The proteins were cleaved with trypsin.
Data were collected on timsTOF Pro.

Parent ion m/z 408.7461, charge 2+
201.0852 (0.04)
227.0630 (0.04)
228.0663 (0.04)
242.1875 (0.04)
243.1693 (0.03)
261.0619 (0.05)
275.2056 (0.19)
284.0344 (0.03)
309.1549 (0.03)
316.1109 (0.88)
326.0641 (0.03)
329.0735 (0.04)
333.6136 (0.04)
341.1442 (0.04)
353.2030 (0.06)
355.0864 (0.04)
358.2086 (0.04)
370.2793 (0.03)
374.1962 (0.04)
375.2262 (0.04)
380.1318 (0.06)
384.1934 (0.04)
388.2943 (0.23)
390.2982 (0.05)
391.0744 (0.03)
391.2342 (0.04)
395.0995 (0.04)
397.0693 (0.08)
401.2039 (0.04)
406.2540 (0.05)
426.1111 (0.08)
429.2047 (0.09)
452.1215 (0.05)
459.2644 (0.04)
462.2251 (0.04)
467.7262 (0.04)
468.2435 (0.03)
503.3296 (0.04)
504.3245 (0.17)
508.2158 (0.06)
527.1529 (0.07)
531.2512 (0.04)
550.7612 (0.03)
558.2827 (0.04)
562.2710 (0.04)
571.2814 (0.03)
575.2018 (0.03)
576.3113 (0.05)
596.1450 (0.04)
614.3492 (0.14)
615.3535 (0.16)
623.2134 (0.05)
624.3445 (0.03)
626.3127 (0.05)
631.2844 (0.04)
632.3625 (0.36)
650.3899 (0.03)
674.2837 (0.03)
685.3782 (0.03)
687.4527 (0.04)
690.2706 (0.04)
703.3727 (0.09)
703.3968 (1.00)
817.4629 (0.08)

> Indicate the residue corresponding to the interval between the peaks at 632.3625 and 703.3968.
Observed difference: 71.0343. Matching residue: alanine (A). Residue mass: 71.0371.

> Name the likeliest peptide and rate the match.
LAEDLKK (0.85); alternatively something unlisted (0.15)

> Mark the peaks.
ion	m/z
y2	275.2056
y3-18	370.2793
y3	388.2943
a4	401.2039
b4	429.2047
y5-18	614.3492
y5	632.3625
y6-18	685.3782
y6	703.3968